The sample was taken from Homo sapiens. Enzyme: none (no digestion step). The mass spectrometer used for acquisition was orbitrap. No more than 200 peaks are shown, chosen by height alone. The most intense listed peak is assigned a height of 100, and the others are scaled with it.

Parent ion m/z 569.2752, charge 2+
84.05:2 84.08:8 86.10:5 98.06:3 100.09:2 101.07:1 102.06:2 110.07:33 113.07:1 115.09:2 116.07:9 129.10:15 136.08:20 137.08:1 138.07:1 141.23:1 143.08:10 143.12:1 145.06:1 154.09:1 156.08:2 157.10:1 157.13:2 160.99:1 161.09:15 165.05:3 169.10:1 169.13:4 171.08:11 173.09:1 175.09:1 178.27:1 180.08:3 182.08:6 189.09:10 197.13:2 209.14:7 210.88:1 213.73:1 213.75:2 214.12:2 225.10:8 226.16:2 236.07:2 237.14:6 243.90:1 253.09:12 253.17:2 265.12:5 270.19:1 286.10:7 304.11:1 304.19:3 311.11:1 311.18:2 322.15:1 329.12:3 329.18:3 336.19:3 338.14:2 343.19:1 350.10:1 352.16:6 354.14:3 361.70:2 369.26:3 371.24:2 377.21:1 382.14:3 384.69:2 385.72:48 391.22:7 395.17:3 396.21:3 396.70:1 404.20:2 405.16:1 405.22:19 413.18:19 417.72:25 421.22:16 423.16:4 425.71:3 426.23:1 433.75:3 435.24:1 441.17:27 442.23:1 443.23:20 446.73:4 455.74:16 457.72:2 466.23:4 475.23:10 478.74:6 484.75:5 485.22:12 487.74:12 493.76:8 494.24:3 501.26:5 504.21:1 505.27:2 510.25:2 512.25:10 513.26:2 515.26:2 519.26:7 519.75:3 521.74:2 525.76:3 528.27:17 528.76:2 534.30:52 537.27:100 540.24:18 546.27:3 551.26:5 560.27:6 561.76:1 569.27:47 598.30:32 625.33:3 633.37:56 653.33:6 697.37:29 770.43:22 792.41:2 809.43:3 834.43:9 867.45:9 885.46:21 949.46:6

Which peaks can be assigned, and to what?
182.08: y_1 | 329.12: y_2 | 485.22: y_3 | 598.30: y_4 | 697.37: y_5 | 834.43: y_6 | 417.72: y_6++ | 949.46: y_7 | 475.23: y_7++ | 525.76: y_8++ | 189.09: b_2 | 304.11: b_3 | 441.17: b_4 | 540.24: b_5 | 653.33: b_6 | 809.43: b_7 | 405.22: b_7++ | 478.74: b_8++ | 265.12: y_2-CH4SO | 311.11: y_2-H2O | 421.22: y_3-CH4SO | 534.30: y_4-CH4SO | 633.37: y_5-CH4SO | 770.43: y_6-CH4SO | 385.72: y_6-CH4SO++ | 885.46: y_7-CH4SO | 443.23: y_7-CH4SO++ | 466.23: y_7-H2O++ | 493.76: y_8-CH4SO++ | 171.08: b_2-H2O | 286.10: b_3-H2O | 423.16: b_4-H2O | 792.41: b_7-NH3 | 396.21: b_7-H2O++ | 396.70: b_7-NH3++ | 161.09: a_2 | 413.18: a_4 | 512.25: a_5 | 625.33: a_6 | 537.27: precursor-CH4SO++ | 560.27: precursor-H2O++ | 569.27: precursor++ | 352.16: internal DHV | 354.14: internal TDH | 369.26: internal VIR | 86.10: imm. L/I | 110.07: imm. H | 136.08: imm. Y | 137.08: imm. Y 13C

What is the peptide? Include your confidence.
STDHVIRM[+15.9949]Y [99%]

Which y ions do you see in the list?
y1, y2, y3, y4, y5, y6, y7 and y8.

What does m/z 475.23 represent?
The peak at m/z 475.23 is y_7++: the last 7 residues (DHVIRMY), charge 2+.

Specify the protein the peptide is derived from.
Bromodomain and WD repeat-containing protein 1 (BRWD1, Q9NSI6), residues 343 to 351.